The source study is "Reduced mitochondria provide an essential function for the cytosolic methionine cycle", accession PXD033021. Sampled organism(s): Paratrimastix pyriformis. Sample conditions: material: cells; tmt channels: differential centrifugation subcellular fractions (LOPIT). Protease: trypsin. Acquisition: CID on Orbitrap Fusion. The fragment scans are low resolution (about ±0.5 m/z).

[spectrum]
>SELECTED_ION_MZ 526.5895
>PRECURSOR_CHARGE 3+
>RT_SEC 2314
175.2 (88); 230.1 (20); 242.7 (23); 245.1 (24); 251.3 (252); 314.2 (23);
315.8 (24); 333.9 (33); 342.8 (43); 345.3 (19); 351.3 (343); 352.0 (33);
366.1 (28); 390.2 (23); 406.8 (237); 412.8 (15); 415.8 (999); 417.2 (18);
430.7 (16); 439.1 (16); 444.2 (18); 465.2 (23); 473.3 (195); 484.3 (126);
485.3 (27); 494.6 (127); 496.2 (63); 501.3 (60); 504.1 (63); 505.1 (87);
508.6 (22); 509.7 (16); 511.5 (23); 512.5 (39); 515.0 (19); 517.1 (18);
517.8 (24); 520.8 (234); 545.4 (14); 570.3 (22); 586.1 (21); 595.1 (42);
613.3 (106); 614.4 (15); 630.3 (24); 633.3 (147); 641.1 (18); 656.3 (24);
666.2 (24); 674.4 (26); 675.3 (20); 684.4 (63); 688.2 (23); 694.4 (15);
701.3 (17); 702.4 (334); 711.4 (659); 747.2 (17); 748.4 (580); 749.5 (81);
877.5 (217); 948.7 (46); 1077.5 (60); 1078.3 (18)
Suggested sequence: (tmt)-C(cam)NEDEAEGLRR, 99%
Elemental formula: C59[13C]4H105N20[15N]O24S
Monoisotopic mass: 1576.7467 Da
Mass error: +0.0 ppm
Matched intensity: 73%
Bonds covered: 8 of 10
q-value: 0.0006
Taxon: Paratrimastix pyriformis
Observed mass: 1576.747 Da
Order taken from the database: G8-R10
Annotated peaks: 415.8 -> y7++, 748.4 -> b4, 351.3 -> y6++, 702.4 -> b10++, 251.3 -> y4++, 406.8 -> y7-H2O++, 520.8 -> precursor-H2O+++, 877.5 -> b5, 473.3 -> y8++, 633.3 -> b3, 484.3 -> y4-NH3, 613.3 -> y5-NH3, 175.2 -> y1, 749.5 -> b4 isotope, 504.1 -> b2, 684.4 -> y6-NH3, 501.3 -> y4, 1077.5 -> b7, 948.7 -> b6, 595.1 -> y10++, 485.3 -> y4-NH3 isotope, 630.3 -> y5, 315.8 -> y5++, 314.2 -> y2-NH3, 390.2 -> b1, 1078.3 -> b7 isotope, 614.4 -> y5-NH3 isotope